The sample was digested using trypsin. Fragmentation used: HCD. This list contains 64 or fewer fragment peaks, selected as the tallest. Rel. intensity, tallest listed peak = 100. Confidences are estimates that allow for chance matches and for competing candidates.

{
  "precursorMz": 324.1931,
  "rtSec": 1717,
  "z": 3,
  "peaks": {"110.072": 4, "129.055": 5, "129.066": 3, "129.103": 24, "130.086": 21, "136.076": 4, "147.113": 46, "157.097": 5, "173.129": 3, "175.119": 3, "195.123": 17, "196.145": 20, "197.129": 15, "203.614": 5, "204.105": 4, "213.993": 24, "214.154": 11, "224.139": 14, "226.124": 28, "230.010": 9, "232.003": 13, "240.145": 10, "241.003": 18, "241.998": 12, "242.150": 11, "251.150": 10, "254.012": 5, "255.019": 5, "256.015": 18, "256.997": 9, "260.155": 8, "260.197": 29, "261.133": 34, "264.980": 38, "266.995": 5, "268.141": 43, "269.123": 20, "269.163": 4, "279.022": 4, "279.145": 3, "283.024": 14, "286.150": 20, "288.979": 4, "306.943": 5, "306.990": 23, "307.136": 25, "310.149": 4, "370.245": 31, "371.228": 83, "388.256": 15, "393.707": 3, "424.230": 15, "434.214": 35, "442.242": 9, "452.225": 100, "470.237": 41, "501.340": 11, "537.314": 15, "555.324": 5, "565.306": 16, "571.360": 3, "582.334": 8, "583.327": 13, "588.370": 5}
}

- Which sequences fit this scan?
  {"ERPSLQIK": "99%"}

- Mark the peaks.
  y1-H2O 129.10 | y1-NH3 130.09 | y1 147.11 | LQ-CO internal 214.15 | LQ internal 242.15 | y2 260.20 | b2-H2O 268.14 | b2-NH3 269.12 | b2 286.15 | y3-H2O 370.25 | y3-NH3 371.23 | y3 388.26 | a4 442.24 | b4-H2O 452.23 | b4 470.24 | y4 501.34 | a5 555.32 | b5-H2O 565.31 | b5 583.33 | y5 588.37

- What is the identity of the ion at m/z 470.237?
  m/z 470.237 is labelled b4, which refers to the first 4 residues (ERPS), charge 1+.

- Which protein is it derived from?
  Protein kinase C theta type (PRKCQ, Q04759), residues 367 to 374.